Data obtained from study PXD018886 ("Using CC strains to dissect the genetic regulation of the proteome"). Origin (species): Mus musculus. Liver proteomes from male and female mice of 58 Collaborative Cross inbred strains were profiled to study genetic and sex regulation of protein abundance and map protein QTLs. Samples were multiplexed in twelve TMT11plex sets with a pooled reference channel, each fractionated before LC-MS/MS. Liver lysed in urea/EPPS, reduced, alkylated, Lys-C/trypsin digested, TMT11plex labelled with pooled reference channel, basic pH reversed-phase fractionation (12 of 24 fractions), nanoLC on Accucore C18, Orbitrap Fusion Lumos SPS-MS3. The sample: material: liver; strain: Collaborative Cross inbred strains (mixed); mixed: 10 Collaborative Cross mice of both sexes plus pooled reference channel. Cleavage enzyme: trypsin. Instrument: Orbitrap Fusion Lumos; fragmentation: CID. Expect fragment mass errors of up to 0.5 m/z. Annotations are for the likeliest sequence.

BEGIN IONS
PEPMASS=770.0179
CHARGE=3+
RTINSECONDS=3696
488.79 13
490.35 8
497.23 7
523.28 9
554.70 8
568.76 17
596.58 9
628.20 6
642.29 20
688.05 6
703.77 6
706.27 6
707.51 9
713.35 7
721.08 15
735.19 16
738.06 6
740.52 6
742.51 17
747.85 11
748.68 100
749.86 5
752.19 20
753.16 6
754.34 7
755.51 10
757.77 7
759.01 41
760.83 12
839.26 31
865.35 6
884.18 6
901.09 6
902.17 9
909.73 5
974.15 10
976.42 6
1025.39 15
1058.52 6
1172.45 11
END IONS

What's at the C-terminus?
Arginine, written R.

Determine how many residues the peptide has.
A total of 16 residues.

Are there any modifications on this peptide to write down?
Yes. Reportable: a TMT 6/10/11-plex tag on the N-terminus, carbamidomethylation on C7 and oxidation on M11.

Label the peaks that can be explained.
ion	m/z
y6	752.19
y7 +S	839.26
y8 +W	1025.39
y9 +F	1172.45
b6	976.42
b6 2+	488.79
b7 2+ +C[+57.0215]	568.76
b8 2+ +F	642.29
y13-H2O 2+	865.35
b4-H2O	706.27
b15-H2O 2+	1058.52
b2 or y4	490.35
y6 M+1	753.16

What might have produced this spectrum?
[+229.1629]-IFAYDHC[+57.0215]FWSM[+15.9949]DESVR - near certain

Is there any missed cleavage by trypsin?
Count: 0.